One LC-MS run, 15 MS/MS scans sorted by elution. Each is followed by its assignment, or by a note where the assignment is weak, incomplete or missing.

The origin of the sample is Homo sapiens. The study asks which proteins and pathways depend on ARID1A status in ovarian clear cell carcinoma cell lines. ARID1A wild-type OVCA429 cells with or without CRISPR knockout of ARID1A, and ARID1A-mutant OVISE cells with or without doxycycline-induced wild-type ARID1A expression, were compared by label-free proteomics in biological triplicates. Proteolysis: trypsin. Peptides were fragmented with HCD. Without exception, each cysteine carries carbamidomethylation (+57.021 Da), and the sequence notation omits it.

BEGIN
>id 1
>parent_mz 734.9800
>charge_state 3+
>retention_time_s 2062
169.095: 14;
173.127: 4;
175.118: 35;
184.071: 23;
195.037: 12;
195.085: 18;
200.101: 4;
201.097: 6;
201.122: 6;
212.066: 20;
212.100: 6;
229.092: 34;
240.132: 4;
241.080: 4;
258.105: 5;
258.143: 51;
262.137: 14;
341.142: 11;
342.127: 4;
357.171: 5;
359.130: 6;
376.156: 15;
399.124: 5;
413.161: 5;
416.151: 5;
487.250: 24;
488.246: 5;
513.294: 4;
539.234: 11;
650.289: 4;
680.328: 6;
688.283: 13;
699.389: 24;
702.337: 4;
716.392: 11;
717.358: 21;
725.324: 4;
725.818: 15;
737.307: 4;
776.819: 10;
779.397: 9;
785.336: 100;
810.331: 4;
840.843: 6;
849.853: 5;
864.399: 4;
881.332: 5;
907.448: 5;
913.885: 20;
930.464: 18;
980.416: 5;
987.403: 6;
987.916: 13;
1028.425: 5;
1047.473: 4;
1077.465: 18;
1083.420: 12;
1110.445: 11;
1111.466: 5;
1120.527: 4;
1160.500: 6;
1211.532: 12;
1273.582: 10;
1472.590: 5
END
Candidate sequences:
* NNFGAEPPHQNGECYPNEK isolated at M+1 (0.90)
Chemical formula: C93H132N28O33S
Bond coverage: 11 of 18
Organism: Homo sapiens
What each peak is:
mz,ion
785.336,y13^2
258.143,y2-18
229.092,b2
487.250,y4
212.066,b2-17
913.885,y16^2
376.156,b3
688.283,y11^2
1110.445,y9
341.142,internal PNE
776.819,b14^2
840.843,y14-18^2
201.097,a2
987.403,y17^2
212.100,internal PN
359.130,b3-17
1028.425,b18^2
416.151,b4-17
1472.590,y12
849.853,y14^2
258.105,internal GAE
810.331,y6

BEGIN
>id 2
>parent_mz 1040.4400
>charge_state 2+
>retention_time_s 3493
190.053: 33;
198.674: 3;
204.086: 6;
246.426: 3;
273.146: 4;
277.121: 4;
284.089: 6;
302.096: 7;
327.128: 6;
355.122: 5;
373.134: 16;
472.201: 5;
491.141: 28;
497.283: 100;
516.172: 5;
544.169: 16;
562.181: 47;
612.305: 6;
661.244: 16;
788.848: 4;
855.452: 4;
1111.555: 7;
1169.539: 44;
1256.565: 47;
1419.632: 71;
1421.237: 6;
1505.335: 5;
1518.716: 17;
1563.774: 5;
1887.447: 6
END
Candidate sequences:
* (+43.01)-M(+15.99)ENGAVYSPTTEEDPGPAR (0.90)
Chemical formula: C85H130N24O35S
Bond coverage: 6 of 18
Organism: Homo sapiens
What each peak is:
mz,ion
497.283,y5
1419.632,y13
1256.565,y12
1169.539,y11
1518.716,y14
612.305,y6

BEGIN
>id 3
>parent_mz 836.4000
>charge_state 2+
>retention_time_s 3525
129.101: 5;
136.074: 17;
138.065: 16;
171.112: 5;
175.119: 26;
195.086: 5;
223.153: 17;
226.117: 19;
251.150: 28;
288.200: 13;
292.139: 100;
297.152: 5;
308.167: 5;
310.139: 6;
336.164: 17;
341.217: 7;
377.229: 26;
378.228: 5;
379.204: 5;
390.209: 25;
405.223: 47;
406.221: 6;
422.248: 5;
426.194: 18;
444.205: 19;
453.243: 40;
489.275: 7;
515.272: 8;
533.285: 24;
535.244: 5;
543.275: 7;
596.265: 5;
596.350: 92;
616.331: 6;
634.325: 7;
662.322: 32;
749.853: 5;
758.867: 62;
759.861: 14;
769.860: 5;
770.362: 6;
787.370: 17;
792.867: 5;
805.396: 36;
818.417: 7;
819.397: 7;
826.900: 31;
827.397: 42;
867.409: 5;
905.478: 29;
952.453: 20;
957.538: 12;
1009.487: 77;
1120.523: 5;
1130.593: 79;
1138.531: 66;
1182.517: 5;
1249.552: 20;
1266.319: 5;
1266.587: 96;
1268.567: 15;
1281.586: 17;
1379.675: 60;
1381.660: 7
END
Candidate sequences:
* PGHLQEGFGCVVTNR isolated at M+1 (0.90)
Chemical formula: C71H111N23O22S
Bond coverage: 11 of 14
Organism: Homo sapiens
What each peak is:
mz,ion
292.139,b3
1266.587,y11
1009.487,y9
1138.531,y10
758.867,y13^2
1379.675,y12
405.223,b4
827.397,precursor-17^2
805.396,y7
662.322,b6
826.900,precursor-18^2
251.150,internal HL
377.229,a4
175.119,y1
390.209,y3
533.285,b5
1249.552,y11-17
952.453,y8
223.153,internal HL-28
787.370,y14^2
1281.586,b12
515.272,b5-18
489.275,y4
634.325,a6
749.853,y13-18^2
379.204,internal HLQ
1120.523,y10-18
1182.517,b11
195.086,internal GH

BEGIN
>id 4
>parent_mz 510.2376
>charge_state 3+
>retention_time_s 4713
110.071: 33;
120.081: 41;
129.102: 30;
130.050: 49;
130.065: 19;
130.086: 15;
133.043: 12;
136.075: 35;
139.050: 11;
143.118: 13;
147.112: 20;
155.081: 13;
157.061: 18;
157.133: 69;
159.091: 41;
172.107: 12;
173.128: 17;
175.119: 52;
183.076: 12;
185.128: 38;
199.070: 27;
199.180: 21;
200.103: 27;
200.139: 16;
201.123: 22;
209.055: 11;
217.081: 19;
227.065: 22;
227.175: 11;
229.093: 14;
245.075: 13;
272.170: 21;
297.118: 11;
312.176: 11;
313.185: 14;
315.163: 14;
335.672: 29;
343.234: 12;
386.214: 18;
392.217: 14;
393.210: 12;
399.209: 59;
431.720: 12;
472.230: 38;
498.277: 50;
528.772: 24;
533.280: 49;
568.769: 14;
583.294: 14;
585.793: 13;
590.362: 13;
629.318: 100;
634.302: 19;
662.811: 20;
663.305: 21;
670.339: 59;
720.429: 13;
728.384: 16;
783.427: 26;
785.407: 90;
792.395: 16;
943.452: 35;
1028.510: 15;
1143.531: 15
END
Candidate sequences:
* (+42.01)-DSNNLCLHFNPR (0.99)
Chemical formula: C64H97N21O21S
Bond coverage: 10 of 11
Organism: Homo sapiens
What each peak is:
mz,ion
670.339,y5
175.119,y1
533.280,y4
130.050,a1
120.081,immonium F
472.230,y7^2
943.452,y7
110.071,immonium H
335.672,y5^2
783.427,y6
528.772,y8^2
227.065,b2-18
272.170,y2
634.302,y10-17^2
217.081,a2
386.214,y3
392.217,y6^2
245.075,b2
585.793,y9^2
133.043,immonium C(cam)

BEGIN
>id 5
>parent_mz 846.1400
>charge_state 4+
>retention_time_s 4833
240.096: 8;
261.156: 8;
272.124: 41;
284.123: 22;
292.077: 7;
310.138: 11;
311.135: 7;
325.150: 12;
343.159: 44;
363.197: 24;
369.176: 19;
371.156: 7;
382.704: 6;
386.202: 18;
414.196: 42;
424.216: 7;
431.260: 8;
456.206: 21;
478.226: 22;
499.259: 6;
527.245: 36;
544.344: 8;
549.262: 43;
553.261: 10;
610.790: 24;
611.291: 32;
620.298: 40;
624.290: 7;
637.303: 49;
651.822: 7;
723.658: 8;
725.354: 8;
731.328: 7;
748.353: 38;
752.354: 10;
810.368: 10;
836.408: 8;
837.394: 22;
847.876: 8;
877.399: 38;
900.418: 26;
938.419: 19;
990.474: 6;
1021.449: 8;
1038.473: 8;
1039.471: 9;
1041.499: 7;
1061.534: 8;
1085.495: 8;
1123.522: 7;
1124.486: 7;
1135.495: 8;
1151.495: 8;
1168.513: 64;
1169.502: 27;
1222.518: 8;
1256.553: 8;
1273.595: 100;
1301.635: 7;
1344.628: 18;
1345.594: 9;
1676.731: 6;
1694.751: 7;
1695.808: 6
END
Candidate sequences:
* AAEAAPPTQEAQGETEPTEQAPDALEQAADTSR isolated at M+1 (0.85)
* anything else (0.15)
Chemical formula: C138H218N40O59
Bond coverage: 16 of 32
Organism: Homo sapiens
What each peak is:
mz,ion
1273.595,y12
637.303,y12^2
343.159,b4
549.262,y5
414.196,b5
272.124,b3
620.298,y6
877.399,y8
748.353,y7
527.245,internal PTQEA
900.418,y17^2
363.197,y3
837.394,b9
284.123,internal APD
478.226,y4
456.206,internal PTQE
369.176,internal EAAP
1344.628,y13
386.202,a5
325.150,b4-18
553.261,internal PPTQE
810.368,y31^4
1061.534,y10
1256.553,y12-17
424.216,internal PPTQ
731.328,y7-17
990.474,y9

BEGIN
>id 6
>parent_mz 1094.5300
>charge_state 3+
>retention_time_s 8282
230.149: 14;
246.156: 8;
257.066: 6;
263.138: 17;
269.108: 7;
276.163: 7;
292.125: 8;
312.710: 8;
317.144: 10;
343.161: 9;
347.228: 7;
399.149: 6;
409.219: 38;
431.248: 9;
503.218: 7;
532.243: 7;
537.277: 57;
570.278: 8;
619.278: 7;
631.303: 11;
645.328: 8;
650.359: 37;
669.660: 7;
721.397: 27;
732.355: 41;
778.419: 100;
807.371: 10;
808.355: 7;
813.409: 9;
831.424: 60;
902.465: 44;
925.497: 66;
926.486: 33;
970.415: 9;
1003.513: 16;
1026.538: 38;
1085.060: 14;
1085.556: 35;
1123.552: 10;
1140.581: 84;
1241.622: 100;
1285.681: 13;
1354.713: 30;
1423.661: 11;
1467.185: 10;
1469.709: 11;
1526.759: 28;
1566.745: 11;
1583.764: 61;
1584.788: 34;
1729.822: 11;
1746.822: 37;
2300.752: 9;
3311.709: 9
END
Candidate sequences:
* TKEEMIVATSQTSQYGGDLTNTFGAIQYAR isolated at M+1 (0.85)
* anything else (0.15)
Chemical formula: C141H222N38O50S
Bond coverage: 20 of 29
Organism: Homo sapiens
What each peak is:
mz,ion
1241.622,y11
778.419,y7
1140.581,y10
925.497,y8
1583.764,y15
831.424,b7
537.277,y4
902.465,b8
732.355,b6
409.219,y3
1026.538,y9
650.359,y5
1746.822,y16
1354.713,y12
1526.759,y14
721.397,y6
1003.513,b9
230.149,b2
1729.822,y16-17
1566.745,y15-17
1123.552,y10-17
317.144,internal TSQ
343.161,internal GGDL
813.409,b7-18
246.156,y2
619.278,b5
503.218,internal EEMI

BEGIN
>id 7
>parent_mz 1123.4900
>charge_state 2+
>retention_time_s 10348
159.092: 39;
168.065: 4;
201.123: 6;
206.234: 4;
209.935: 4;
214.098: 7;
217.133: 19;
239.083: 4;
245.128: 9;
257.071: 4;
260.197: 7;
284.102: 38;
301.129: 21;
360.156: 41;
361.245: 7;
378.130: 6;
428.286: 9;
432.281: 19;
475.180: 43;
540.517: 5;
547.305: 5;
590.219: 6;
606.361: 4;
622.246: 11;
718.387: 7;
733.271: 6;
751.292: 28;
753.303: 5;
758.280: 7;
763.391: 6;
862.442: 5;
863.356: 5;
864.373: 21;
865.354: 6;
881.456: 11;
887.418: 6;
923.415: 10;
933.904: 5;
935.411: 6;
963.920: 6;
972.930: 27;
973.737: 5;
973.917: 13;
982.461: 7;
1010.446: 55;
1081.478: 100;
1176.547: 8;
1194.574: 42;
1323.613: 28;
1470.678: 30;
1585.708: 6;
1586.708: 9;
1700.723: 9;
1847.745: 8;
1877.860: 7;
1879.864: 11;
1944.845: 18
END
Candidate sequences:
* WNPFDDFEIASCSEDATIK isolated at M+1 (0.90)
Chemical formula: C99H141N23O35S
Bond coverage: 14 of 18
Organism: Homo sapiens
What each peak is:
mz,ion
1081.478,y10
1010.446,y9
475.180,internal PFDD
1194.574,y11
360.156,internal PFD
159.092,immonium W
284.102,b2-17
1470.678,y13
1323.613,y12
751.292,internal PFDDFE
972.930,y17^2
301.129,b2
217.133,internal PF-28
432.281,y4
1944.845,y17
923.415,y8
1700.723,y15
245.128,internal PF
1586.708,y14 13C
1176.547,y11-18
361.245,y3
260.197,y2
758.280,b6-17
763.391,y7
1585.708,y14
963.920,y17-18^2
378.130,internal FDD
547.305,y5

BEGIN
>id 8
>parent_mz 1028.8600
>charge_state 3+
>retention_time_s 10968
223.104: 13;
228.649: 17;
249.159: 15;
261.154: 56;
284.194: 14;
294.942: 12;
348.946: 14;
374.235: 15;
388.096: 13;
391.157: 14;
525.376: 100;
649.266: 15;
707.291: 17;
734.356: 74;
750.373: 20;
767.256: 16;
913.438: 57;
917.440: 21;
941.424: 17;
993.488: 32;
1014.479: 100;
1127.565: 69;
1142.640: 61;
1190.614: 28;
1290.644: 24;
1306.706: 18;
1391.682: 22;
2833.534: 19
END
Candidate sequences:
* KLLGLPEDYLYGQTTTYLTYNDFINK isolated at M+1 (0.90)
Chemical formula: C144H215N31O44
Bond coverage: 10 of 25
Organism: Homo sapiens
What each peak is:
mz,ion
1014.479,y8
525.376,b5
1127.565,y9
1142.640,b10
913.438,y7
261.154,y2
1290.644,y10
1391.682,y11
750.373,y6
374.235,y3
284.194,internal LLG

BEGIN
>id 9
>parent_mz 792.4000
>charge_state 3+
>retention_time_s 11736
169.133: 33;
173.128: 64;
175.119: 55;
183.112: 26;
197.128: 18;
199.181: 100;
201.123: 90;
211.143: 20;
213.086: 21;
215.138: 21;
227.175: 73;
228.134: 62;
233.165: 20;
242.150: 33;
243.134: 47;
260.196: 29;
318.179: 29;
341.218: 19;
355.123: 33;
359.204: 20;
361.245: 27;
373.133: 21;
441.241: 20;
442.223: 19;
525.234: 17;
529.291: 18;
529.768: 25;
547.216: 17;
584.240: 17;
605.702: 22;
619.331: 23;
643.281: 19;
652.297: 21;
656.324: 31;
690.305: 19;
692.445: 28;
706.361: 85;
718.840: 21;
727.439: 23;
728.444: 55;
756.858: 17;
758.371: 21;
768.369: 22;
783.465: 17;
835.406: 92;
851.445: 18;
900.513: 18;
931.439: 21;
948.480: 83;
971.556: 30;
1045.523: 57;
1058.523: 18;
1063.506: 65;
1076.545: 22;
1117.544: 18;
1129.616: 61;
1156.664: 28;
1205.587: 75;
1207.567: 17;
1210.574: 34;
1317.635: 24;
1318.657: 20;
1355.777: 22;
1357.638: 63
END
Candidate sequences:
* EDQLGLSLLSLEQLESEETLK isolated at M+1 (0.90)
Chemical formula: C102H172N24O40
Bond coverage: 11 of 20
Organism: Homo sapiens
What each peak is:
mz,ion
835.406,y7
706.361,y6
948.480,y8
1205.587,y10
355.123,b3-18
656.324,b6
260.196,y2
361.245,y3
529.768,y9-18^2
619.331,y5
1076.545,y9
373.133,b3
1318.657,y11
1058.523,y9-18
851.445,y15-17^2
525.234,b5-18

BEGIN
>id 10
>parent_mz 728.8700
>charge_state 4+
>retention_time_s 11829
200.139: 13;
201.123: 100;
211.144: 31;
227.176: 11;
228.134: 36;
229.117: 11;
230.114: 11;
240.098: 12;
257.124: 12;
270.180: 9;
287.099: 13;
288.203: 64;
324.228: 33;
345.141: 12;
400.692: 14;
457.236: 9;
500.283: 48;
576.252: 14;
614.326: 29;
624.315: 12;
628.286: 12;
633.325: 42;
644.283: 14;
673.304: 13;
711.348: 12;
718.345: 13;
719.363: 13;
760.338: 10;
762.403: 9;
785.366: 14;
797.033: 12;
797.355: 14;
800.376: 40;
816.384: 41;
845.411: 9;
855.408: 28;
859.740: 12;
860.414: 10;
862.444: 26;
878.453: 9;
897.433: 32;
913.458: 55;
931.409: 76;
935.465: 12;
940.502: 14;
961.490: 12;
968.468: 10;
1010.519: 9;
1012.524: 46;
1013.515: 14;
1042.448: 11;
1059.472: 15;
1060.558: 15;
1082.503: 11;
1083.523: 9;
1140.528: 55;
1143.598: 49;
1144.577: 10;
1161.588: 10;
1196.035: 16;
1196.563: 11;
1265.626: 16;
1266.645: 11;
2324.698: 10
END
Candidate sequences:
* KPSETQELVQQVLSLATQDSDNPDLR isolated at M+1 (0.75)
* KPSETQELVQQ(+0.98)VLSLATQDSDNPDLR (0.10)
* KPSETQELVQ(+0.98)QVLSLATQDSDNPDLR (0.05)
Organism: Homo sapiens
What each peak is, taking the likeliest candidate:
mz,ion
931.409,y8
288.203,y2
913.458,b8
500.283,y4
1012.524,b9
816.384,y7
800.376,b7
614.326,y5
1059.472,y9
400.692,b7^2
345.141,internal TQD
711.348,y6-18
1042.448,y9-17
457.236,b8^2

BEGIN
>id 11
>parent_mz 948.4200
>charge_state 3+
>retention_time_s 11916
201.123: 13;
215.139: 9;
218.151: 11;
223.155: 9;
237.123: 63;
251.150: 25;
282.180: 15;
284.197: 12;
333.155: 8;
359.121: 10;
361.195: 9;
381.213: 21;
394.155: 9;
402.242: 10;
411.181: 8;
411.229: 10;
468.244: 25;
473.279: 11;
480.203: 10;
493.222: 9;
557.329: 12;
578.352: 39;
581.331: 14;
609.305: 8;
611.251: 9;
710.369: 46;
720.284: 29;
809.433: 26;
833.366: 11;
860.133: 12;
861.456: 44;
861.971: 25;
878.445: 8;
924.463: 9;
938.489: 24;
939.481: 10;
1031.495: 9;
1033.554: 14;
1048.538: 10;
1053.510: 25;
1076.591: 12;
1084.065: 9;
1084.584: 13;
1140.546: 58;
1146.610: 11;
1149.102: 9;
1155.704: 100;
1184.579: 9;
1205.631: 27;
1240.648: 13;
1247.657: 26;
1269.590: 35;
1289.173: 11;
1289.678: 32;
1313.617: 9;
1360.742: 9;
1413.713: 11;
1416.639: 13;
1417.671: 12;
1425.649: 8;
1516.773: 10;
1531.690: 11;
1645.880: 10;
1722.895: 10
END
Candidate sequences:
* FDENDVITCFANFESDEVELSYAK isolated at M+1 (0.85)
* anything else (0.15)
Chemical formula: C125H180N28O46S
Bond coverage: 13 of 23
Organism: Homo sapiens
What each peak is:
mz,ion
1140.546,y10
710.369,y6
1269.590,y11
720.284,b6
809.433,y7
468.244,y4
1053.510,y9
938.489,y8
381.213,y3
581.331,y5
1416.639,y12
201.123,y2-17
218.151,y2
833.366,b7
359.121,internal DEN
333.155,internal FAN

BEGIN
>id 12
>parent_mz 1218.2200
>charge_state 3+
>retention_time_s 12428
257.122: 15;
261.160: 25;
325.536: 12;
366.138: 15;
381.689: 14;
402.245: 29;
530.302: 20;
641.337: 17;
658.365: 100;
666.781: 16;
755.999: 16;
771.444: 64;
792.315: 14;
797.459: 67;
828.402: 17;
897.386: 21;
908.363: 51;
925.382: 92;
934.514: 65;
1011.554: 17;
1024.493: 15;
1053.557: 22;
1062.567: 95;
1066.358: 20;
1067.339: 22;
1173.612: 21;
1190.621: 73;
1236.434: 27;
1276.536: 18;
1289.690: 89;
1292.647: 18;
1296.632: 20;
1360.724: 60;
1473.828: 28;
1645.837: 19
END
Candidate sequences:
* AQDFYNWPDESFDEMDSTLAVQQYIQQNIR isolated at M+1 (0.90)
Chemical formula: C161H231N41O55S
Bond coverage: 11 of 29
Organism: Homo sapiens
What each peak is:
mz,ion
658.365,y5
1062.567,y8
925.382,b7
1289.690,y10
1190.621,y9
934.514,y7
771.444,y6
1360.724,y11
908.363,b7-17
402.245,y3
1473.828,y12
1173.612,y9-17
897.386,a7
530.302,y4
641.337,y5-17
257.122,internal QQ

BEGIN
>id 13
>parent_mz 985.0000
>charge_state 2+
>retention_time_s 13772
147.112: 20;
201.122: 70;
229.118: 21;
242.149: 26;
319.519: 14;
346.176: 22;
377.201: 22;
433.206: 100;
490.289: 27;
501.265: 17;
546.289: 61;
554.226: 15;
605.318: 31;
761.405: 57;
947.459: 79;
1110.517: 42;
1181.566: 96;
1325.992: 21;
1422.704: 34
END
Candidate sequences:
* DIFGLLQAYADGVDLTEK isolated at M+1 (0.90)
Chemical formula: C89H138N20O30
Bond coverage: 11 of 17
Organism: Homo sapiens
What each peak is:
mz,ion
433.206,b4
1181.566,y11
947.459,y9
201.122,a2
546.289,b5
761.405,y7
1110.517,y10
1422.704,y13
605.318,y5
490.289,y4
242.149,internal LQ
377.201,y3
229.118,b2
147.112,y1

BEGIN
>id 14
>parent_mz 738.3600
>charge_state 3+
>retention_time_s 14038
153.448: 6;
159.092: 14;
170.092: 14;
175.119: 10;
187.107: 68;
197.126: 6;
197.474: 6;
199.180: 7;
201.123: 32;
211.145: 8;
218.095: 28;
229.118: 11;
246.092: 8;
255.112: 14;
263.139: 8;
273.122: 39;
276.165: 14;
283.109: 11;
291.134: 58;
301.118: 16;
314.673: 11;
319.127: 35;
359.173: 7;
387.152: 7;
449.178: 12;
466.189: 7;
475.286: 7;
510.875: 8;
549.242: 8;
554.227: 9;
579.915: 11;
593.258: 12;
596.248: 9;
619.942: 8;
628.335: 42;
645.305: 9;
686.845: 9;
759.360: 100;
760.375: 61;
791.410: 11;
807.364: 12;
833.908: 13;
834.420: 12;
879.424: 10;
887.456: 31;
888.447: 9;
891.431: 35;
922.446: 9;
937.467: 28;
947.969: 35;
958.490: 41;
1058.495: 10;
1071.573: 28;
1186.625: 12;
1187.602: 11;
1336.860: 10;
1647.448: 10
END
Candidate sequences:
* (+42.01)-EFLDFFWDIAKPEQETR (0.99)
Chemical formula: C104H145N23O31
Bond coverage: 11 of 16
Organism: Homo sapiens
What each peak is:
mz,ion
759.360,y6
760.375,y12^2
291.134,a2
958.490,y8
891.431,y14^2
947.969,y15^2
319.127,b2
201.123,internal LD-28
887.456,y7
1071.573,y9
301.118,b2-18
276.165,y2
159.092,immonium W
833.908,y13^2
449.178,internal FWD
229.118,internal LD
175.119,y1
686.845,y11^2
596.248,internal DFFW
387.152,internal EQE

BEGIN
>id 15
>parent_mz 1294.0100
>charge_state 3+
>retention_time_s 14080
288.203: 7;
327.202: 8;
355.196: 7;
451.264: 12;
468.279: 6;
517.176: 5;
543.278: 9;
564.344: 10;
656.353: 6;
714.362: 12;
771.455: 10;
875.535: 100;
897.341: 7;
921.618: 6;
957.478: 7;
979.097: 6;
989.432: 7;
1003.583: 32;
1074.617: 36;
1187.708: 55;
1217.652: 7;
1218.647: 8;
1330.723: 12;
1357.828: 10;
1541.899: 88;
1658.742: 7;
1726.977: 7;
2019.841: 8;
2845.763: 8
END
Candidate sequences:
* DVLKEEGVSFLINTFEGGGCGQPSGILAQPTLLYLR isolated at M+1 (0.85)
* anything else (0.15)
Chemical formula: C174H276N44O54S
Bond coverage: 14 of 35
Organism: Homo sapiens
What each peak is:
mz,ion
875.535,y7
1541.899,y14
1187.708,y10
1074.617,y9
1003.583,y8
714.362,b6
1330.723,b12
451.264,y3
771.455,y14^2
564.344,y4
1357.828,y12
1218.647,b11 13C
288.203,y2
1726.977,y16
355.196,internal PSGI
957.478,b9
1217.652,b11
468.279,internal PSGIL